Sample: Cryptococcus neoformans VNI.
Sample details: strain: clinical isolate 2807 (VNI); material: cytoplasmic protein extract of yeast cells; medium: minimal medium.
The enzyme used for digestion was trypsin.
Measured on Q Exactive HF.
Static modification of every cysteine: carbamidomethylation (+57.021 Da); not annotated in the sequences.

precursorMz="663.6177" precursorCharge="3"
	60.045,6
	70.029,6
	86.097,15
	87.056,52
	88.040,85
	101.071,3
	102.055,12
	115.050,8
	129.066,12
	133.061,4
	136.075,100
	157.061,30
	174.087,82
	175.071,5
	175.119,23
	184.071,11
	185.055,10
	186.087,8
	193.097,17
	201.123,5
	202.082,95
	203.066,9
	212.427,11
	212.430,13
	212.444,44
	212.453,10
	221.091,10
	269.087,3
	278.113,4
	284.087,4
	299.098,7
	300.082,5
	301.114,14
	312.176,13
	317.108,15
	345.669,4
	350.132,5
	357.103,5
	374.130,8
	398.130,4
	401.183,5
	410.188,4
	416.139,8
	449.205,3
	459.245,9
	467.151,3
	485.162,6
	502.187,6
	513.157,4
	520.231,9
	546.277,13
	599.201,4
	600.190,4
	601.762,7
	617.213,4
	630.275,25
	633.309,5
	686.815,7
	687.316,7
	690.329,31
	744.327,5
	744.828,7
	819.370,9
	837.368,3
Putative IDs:
* NSDGQDLGYGYEGSSFHR (prob. 0.99)
Modifications: none | Intensity explained: 86% | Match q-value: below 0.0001 | Source protein: Peptidyl-prolyl cis-trans isomerase (CNAG_03486, J9VTG3) | Residues: 85-102 | Measured neutral mass: 1987.831 Da | Residues whose order the peaks leave open: N1-S2, G10-Y11
Annotated peaks:
* 60.045 = imm. S
* 86.097 = imm. L/I
* 87.056 = a1
* 88.040 = imm. D
* 101.071 = imm. Q
* 102.055 = imm. E
* 136.075 = imm. Y
* 157.061 = internal SS-H2O
* 174.087 = a2
* 175.071 = internal SS
* 175.119 = y1
* 184.071 = b2-H2O
* 185.055 = b2-NH3
* 186.087 = internal GQ
* 193.097 = internal GY-CO
* 202.082 = b2
* 203.066 = internal SD
* 221.091 = internal GY
* 278.113 = internal GYG
* 299.098 = b3-H2O
* 300.082 = b3-NH3
* 301.114 = internal DGQ
* 312.176 = y2
* 317.108 = b3
* 345.669 = y6++
* 350.132 = internal GYE
* 357.103 = b4-NH3
* 374.130 = b4
* 401.183 = y7-H2O++
* 410.188 = y7++
* 416.139 = internal DGQD
* 459.245 = y3
* 485.162 = b5-NH3
* 502.187 = b5
* 520.231 = y9++
* 546.277 = y4
* 599.201 = b6-H2O
* 600.190 = b6-NH3
* 601.762 = y10++
* 617.213 = b6
* 630.275 = y11++
* 633.309 = y5
* 686.815 = y12++
* 687.316 = y12++ 13C
* 690.329 = y6
* 744.327 = y13++
* 744.828 = y13++ 13C
* 819.370 = y7